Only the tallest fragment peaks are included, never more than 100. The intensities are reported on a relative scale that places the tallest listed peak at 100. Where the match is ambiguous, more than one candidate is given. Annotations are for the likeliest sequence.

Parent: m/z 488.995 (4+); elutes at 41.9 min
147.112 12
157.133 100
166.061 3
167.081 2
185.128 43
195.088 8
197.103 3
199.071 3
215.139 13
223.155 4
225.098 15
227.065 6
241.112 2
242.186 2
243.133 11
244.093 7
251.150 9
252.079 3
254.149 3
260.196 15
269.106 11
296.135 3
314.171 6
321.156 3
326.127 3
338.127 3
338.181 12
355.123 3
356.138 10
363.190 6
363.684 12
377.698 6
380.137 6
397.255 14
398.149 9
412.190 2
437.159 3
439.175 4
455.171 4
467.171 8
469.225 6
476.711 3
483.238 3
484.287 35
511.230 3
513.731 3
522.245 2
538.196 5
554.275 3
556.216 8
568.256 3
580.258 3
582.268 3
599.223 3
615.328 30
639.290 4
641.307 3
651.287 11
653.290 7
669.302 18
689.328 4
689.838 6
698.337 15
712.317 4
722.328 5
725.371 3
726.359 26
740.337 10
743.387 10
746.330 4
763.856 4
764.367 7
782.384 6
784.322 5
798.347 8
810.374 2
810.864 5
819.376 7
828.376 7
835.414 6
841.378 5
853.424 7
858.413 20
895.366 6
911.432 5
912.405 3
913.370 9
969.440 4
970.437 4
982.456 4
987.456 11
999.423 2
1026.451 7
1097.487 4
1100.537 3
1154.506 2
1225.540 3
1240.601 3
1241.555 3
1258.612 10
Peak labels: 147.112: y1, 157.133: a2, 185.128: b2, 195.088: HG internal, 197.103: SH-CO internal, 215.139: TL internal, 223.155: HL-CO internal, 225.098: SH internal, 241.112: MH-CO internal, 242.186: y2-H2O, 243.133: IE internal, 244.093: DQ internal, 251.150: HL internal, 260.196: y2, 269.106: MH internal, 296.135: HGT internal, 314.171: AIE internal, 326.127: MHG internal, 338.127: MSH-H2O internal, 338.181: SHL internal, 356.138: MSH internal, 363.190: y6-H2O++, 363.684: y6-NH3++, 380.137: EMH-H2O internal, 397.255: y3, 398.149: EMH internal, 455.171: EMHG internal, 469.225: MSHL internal, 484.287: y4, 511.230: IEMH internal, 615.328: y5, 689.328: y12-H2O++, 698.337: y12++, 725.371: y6-H2O, 726.359: y6-NH3, 743.387: y6, 763.856: y13++, 819.376: y14-H2O++, 828.376: y14++, 835.414: b8-H2O, 841.378: y7-NH3, 853.424: b8, 858.413: y7, 911.432: y16-H2O++, 969.440: y8-H2O, 970.437: y8-NH3, 987.456: y8, 1100.537: y9, 1240.601: y11-H2O, 1258.612: y11
Sequence: IAIEMHGTLEDQMSHLK
Estimated probability: 0.99
Calculated monoisotopic mass: 1951.9496 Da
Backbone bonds with an ion: 14 of 16
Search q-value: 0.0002
Order not shown by the fragments: I1-A2, G7-T8

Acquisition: The material is from Xenopus laevis. For digestion, trypsin was used. Data were collected on Q Exactive Plus.